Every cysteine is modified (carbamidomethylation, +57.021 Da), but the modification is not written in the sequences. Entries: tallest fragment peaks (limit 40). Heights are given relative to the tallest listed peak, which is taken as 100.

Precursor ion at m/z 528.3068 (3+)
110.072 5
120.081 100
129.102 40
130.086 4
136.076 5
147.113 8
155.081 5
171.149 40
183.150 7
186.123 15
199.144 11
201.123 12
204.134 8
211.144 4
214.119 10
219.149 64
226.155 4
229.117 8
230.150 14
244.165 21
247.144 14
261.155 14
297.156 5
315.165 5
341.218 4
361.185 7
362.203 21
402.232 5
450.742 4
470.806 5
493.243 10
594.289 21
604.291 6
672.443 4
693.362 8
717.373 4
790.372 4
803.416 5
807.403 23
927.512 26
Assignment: VVEVTKPIISDSAPK (prob. 0.99)
Modified residues: none | Theoretical neutral mass: 1581.8978 Da | Intensity explained: 29% | Bond coverage: 7 of 14 | From protein: Uncharacterized protein (NCU01283, V5IMD1) | Taxon: Neurospora crassa
Fragment assignments: 147.113 y1, 244.165 y2, 402.232 y4, 604.291 y6, 717.373 y7, 927.512 y9, 199.144 b2, 129.102 y1-H2O, 130.086 y1-NH3, 226.155 y2-H2O, 171.149 a2

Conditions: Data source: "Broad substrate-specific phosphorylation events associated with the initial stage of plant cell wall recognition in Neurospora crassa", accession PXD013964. Organism of origin: Neurospora crassa. Conditions of this sample: strain: FGSC 2489; genotype: wild type; medium: Vogel's salts, pre-grown on 2% sucrose; treatment: glucomannodextrins; dose: 2 mM; time: 2 minute. Proteolysis was carried out with trypsin. Analysis was carried out on Q Exactive.